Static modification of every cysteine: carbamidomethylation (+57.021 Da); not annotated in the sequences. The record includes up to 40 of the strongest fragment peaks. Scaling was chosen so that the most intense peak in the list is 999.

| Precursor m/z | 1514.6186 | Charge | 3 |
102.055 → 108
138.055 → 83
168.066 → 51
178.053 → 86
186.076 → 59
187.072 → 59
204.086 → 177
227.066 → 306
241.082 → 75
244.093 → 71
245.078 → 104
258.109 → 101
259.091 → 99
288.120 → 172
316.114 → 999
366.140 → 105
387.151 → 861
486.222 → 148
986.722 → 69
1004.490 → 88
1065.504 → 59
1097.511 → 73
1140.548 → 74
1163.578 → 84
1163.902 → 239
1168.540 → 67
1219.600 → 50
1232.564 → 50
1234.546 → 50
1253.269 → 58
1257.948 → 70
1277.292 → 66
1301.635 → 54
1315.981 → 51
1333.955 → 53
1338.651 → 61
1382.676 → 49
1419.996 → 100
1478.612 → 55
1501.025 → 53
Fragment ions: none
Suggested sequence: no peptide assigned

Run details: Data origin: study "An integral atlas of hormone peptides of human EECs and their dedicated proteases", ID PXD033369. The material is from Homo sapiens. The proteins were cleaved with trypsin. Instrument used: Orbitrap Exploris 480.